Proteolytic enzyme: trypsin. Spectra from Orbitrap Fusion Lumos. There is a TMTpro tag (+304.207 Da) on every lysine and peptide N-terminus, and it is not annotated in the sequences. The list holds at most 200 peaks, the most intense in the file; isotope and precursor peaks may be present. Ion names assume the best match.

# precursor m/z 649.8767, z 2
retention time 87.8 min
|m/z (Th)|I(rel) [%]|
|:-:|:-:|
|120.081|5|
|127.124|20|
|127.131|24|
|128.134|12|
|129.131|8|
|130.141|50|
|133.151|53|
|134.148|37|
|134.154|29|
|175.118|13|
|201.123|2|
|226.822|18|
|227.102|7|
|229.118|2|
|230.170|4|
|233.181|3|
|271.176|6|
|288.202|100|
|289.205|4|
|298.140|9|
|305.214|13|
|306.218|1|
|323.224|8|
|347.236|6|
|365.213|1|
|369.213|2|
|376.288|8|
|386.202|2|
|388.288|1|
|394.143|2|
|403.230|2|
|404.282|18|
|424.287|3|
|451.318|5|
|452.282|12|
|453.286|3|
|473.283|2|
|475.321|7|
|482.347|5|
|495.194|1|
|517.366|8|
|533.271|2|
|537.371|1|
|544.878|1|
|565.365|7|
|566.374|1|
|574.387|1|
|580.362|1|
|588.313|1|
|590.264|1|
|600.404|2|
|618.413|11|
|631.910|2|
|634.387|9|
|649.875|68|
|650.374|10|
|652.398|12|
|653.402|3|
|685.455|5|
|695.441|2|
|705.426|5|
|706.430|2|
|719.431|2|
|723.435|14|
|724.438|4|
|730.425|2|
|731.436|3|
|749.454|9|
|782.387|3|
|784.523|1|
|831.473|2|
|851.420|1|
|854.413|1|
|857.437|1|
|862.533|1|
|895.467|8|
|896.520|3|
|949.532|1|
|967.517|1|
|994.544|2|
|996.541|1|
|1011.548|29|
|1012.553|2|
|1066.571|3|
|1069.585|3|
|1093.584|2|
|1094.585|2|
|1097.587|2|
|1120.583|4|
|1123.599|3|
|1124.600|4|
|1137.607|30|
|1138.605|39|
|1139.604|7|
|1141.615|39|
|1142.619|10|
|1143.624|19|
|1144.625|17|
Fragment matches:
| m/z | ion |
|---|---|
| 175.118 | y1 +R |
| 288.202 | y2 +L |
| 403.230 | y3 +D |
| 782.387 | y6 +TMF |
| 895.467 | y7 +L |
| 404.282 | b1 +V |
| 517.366 | b2 +L |
| 618.413 | b3 +T |
| 749.454 | b4 +M |
| 896.520 | b5 +F |
| 1011.548 | b6 +D |
| 271.176 | y2-NH3 |
| 386.202 | y3-NH3 |
| 533.271 | y4-NH3 |
| 600.404 | b3-H2O |
| 731.436 | b4-H2O |
| 376.288 | a1 |
| 649.875 | parent++ |
| 201.123 | int. DL-CO |
| 229.118 | int. DL |
| 394.143 | int. MFD |
| 120.081 | Imm-F |
| 305.214 | intact tag |
| 127.124 | reporter |
| 127.131 | reporter |
| 128.134 | reporter |
| 129.131 | reporter |
| 130.141 | reporter |
| 133.151 | reporter |
| 134.148 | reporter |
| 134.154 | reporter |
| 289.205 | y2 M+1 |
| 306.218 | intact tag M+1 |
| 650.374 | parent++ M+1 |
| 1012.553 | b6 M+1 |
Top candidate: VLTMFDLR - likely; else VLTMFDIR - long shot
Measured neutral mass: 1297.739 Da